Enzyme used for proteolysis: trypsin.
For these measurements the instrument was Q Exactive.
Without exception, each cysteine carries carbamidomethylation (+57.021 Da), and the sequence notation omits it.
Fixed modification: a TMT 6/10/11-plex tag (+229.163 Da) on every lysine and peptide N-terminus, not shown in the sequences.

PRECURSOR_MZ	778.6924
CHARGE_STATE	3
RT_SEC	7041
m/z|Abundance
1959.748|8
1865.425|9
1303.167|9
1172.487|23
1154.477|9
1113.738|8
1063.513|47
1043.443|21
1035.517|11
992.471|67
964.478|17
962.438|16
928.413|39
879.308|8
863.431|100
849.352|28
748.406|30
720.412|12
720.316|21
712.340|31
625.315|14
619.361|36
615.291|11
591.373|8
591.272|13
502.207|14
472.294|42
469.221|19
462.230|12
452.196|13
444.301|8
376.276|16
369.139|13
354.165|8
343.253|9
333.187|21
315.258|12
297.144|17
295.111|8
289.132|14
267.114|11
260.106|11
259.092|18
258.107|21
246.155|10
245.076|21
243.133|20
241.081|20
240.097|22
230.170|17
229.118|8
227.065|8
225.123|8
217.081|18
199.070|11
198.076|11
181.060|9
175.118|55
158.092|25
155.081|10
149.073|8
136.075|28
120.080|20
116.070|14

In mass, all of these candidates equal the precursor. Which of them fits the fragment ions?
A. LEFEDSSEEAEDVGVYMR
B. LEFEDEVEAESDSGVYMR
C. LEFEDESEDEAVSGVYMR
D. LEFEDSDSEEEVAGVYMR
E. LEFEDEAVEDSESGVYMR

Select E (LEFEDEAVEDSESGVYMR). Compare the matched b and y ions: 8 for A, 11 for B, 10 for C, 8 for D and 14 for E.

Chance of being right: 99%
Fragment annotation:
175.118  y1+
469.221  y3+
625.315  y5+
712.340  y6+
928.413  y8+
1043.443  y9+
1172.487  y10+
343.253  b1+
472.294  b2+
619.361  b3+
748.406  b4+
863.431  b5+
992.471  b6+
1063.513  b7+
158.092  y1-NH3+
289.132  y2-NH3+
452.196  y3-NH3+
1154.477  y10-H2O+
849.352  y15-H2O++
315.258  a1+
444.301  a2+
591.373  a3+
720.412  a4+
964.478  a6+
1035.517  a7+
199.070  internal SE-H2O
217.081  internal SE
227.065  internal ED-H2O
229.118  internal VE
245.076  internal ED
267.114  internal YM-CO
295.111  internal YM
120.080  imm F
136.075  imm Y
230.170  tag ion